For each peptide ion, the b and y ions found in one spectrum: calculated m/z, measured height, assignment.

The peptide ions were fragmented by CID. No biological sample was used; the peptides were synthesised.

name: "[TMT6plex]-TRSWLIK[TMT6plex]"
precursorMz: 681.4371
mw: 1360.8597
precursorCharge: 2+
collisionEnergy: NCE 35
moz: [331.218,376.276,380.719,394.765,437.261,487.319,489.360,493.803,516.332,574.351,602.444,760.430,788.523,873.514,875.555,986.598,1031.656]
i: [180,999,10,30,160,180,549,30,60,80,819,110,230,280,410,639,30]
assignment: ["b1","y1","b4++","y4++","b5++","b2","y2","b6++","y6++","b3","y3","b4","y4","b5","y5","b6","y6"]

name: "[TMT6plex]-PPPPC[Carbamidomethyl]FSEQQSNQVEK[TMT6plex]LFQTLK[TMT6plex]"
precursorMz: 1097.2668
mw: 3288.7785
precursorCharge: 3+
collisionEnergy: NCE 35
moz: [359.737,376.276,424.276,489.360,590.407,618.381,668.442,718.466,778.412,782.497,846.527,865.534,903.548,925.480,947.064,978.619,1011.093,1012.512,1075.123,1139.644,1141.555,1156.591,1183.160,1213.133,1256.694,1269.614,1286.667,1335.876,1336.710,1350.696,1385.236,1397.672,1401.220,1433.762,1457.762,1464.919,1482.289,1484.704,1563.987,1598.747,1726.806,1825.874,1893.121]
i: [20,200,20,100,100,20,120,100,80,60,100,220,100,140,60,160,120,160,859,20,120,180,80,240,40,120,200,80,60,180,200,80,160,460,240,140,999,80,40,40,20,20,40]
assignment: ["y4++","y1","b2","y2","y3","b4","y7++","y4","b5","y9++","y10++","y5","y11++","b6","y12++","y6","y13++","b7","y14++","y15++","b8","b16++","y16++","b17++","y17++","b9","b18++","y7","y18++","b19++","y19++","b10","b20++","y20++","b21++","y8","y21++","b11","y9","b12","b13","b14","y12"]

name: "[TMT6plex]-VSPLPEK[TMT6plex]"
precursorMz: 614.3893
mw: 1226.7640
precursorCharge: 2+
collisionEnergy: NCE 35
moz: [329.239,358.231,376.276,416.271,450.274,505.318,513.323,602.371,626.407,715.455,723.460,812.508,852.503,899.540]
i: [609,20,430,649,20,50,40,909,340,120,110,979,270,999]
assignment: ["b1","y4++","y1","b2","y6++","y2","b3","y3","b4","y4","b5","y5","b6","y6"]

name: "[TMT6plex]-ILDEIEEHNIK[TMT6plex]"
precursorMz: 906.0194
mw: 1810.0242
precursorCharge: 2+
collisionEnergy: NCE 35
moz: [343.254,376.276,456.338,489.360,571.365,603.403,604.822,661.843,678.354,700.408,718.385,734.896,740.462,813.492,869.504,942.535,998.547,1071.577,1111.631,1208.636,1240.673,1322.679,1355.700,1435.763,1468.785]
i: [659,818,477,386,999,295,91,182,45,409,182,227,772,431,613,318,250,454,250,318,726,363,318,454,431]
assignment: ["b1","y1","b2","y2","b3","y3","b8++","b9++","y9++","b4","b10++","y10++","y4","b5","y5","b6","y6","b7","y7","b8","y8","b9","y9","b10","y10"]

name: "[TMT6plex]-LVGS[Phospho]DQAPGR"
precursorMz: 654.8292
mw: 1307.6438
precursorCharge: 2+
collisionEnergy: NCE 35
moz: [232.140,322.162,329.193,343.254,400.230,434.171,442.323,483.706,499.344,528.289,643.316,666.343,781.369,810.314,867.336,909.428,966.404,980.465,1077.518,1134.539]
i: [10,10,440,150,200,30,170,20,50,999,340,40,450,30,50,150,90,400,20,80]
assignment: ["y2","y6++","y3","b1","y4","y8++","b2","y9++","b3","y5","y6","b4","b5","y7","y8","b6","y9","b7","b8","b9"]

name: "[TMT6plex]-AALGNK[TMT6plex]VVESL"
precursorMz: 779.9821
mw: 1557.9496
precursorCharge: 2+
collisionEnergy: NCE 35
moz: [301.207,372.244,485.328,507.329,542.350,556.863,606.397,656.393,670.919,714.435,903.571,1013.651,1017.614,1074.636,1112.719,1187.720,1211.788,1258.757]
i: [80,120,100,220,150,360,350,130,999,220,40,30,30,150,30,80,10,90]
assignment: ["b1","b2","b3","b6++","b4","b7++","b8++","b5","b9++","b10++","y6","b6","y7","y8","b7","y9","b8","y10"]

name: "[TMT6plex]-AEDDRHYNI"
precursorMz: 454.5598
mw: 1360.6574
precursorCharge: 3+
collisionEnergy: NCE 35
moz: [246.145,351.688,408.706,409.208,430.250,466.715,477.236,545.277,546.267,558.767,615.789,660.304]
i: [61,122,41,877,41,41,224,836,224,306,999,102]
assignment: ["y2","y5++","b5++","y3","b2","y7++","b6++","b3","y4","b7++","b8++","b4"]

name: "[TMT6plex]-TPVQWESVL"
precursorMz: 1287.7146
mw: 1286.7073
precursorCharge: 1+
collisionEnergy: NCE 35
moz: [527.339,655.398,841.477,957.504,970.520,1057.552,1156.620]
i: [100,240,240,100,639,609,999]
assignment: ["b3","b4","b5","y8","b6","b7","b8"]

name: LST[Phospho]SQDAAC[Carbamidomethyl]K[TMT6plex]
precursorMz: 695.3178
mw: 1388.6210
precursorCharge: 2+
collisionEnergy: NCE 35
moz: [376.276,382.137,397.207,461.237,469.169,504.753,536.306,595.260,597.228,607.344,638.776,678.381,712.255,783.292,793.408,854.329,921.466,1008.498,1014.360,1189.512]
i: [490,80,30,30,70,130,999,60,440,899,220,969,120,120,579,70,190,170,50,30]
assignment: ["y1","b3","y5++","y6++","b4","y7++","y2","y8++","b5","y3","y9++","y4","b6","b7","y5","b8","y6","y7","b9","y8"]